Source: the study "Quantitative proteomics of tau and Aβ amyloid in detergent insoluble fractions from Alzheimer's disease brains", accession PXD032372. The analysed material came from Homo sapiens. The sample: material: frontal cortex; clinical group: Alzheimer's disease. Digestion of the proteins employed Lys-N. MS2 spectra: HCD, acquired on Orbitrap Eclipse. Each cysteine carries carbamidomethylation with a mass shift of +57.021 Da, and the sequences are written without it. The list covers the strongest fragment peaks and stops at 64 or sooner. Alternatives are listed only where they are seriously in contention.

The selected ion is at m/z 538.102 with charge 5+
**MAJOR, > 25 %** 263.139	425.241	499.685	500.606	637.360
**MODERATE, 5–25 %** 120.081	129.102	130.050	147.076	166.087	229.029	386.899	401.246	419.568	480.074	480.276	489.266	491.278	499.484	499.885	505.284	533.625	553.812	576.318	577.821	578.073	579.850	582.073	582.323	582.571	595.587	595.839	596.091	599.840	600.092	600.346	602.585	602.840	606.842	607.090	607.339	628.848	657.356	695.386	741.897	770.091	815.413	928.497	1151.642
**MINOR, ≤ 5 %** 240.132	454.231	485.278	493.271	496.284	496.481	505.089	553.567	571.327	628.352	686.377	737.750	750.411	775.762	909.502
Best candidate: KRLIGRRYDDPEVQKDIKNVPF (good, 90%)
Elemental formula: C120H196N36O34
Fragment assignments:
mz,ion
166.09,y_1
263.14,y_2
579.85,b_9++
386.90,b_9+++
637.36,b_10++
425.24,b_10+++
750.41,b_12++
500.61,b_12+++
533.63,b_13+++
576.32,b_14+++
657.36,b_16+++
737.75,b_18+++
775.76,b_19+++
571.33,b_9-NH3++
628.35,b_10-H2O++
628.85,b_10-NH3++
741.90,b_12-NH3++
454.23,int. PEVQ
582.32,int. PEVQK
120.08,imm(F)